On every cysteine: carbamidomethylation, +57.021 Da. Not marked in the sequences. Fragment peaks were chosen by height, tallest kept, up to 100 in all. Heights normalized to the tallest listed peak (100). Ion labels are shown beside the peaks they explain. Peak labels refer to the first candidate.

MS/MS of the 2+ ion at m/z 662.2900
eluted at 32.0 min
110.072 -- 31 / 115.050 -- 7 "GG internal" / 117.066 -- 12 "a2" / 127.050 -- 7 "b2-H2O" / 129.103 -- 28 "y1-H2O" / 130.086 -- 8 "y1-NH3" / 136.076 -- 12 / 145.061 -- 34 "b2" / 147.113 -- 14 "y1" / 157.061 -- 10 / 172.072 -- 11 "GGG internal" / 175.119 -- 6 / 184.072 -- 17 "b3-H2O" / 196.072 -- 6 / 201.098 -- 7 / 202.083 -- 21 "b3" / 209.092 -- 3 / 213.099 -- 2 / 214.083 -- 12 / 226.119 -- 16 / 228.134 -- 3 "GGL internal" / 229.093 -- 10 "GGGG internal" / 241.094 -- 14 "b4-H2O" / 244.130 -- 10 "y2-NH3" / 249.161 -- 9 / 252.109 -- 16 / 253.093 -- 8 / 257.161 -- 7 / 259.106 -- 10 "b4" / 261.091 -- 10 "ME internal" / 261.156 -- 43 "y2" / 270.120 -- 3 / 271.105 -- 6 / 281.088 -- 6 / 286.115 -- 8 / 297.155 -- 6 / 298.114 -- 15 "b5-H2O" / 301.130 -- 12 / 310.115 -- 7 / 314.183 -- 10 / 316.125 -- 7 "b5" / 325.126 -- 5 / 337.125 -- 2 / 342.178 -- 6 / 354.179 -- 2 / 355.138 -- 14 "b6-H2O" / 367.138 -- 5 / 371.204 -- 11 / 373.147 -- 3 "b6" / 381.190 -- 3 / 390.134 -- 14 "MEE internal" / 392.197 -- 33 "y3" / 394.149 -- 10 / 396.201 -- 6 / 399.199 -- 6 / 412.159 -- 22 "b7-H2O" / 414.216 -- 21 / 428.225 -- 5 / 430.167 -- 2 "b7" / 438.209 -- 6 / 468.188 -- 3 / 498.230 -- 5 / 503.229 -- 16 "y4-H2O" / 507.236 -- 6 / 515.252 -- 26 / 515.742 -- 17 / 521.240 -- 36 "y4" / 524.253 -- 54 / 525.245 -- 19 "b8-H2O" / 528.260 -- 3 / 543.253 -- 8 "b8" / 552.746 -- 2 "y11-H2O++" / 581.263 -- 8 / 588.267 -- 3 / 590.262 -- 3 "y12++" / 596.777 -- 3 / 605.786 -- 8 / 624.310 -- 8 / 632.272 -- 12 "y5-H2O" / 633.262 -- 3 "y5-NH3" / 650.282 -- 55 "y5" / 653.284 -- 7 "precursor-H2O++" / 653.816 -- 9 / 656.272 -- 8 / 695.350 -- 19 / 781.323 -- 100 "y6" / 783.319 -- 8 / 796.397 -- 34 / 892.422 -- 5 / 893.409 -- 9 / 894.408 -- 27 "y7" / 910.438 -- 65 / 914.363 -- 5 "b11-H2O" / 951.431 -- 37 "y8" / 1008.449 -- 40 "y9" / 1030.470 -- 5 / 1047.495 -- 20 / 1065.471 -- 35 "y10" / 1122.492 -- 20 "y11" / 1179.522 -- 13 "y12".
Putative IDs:
#1 SGGGGGGLMEEMNK, probability 99%
Modified residues: none
Theoretical neutral mass: 1322.5595 Da
Precursor mass error: +4.5 ppm
Matched intensity: 57%
Cleavages seen: 12 of 13
Measured neutral mass: 1322.565 Da
Stretches of unproven order: S1-G2
Probably mixed in: IYHNTASNTFR [z=2] - y1 175.12, b3 414.22, b4 528.26, y5 624.31, y6 695.35, y7 796.40, y8 910.44, y9 1047.50

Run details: The sample was obtained from Homo sapiens. Note that fragmentation was by HCD.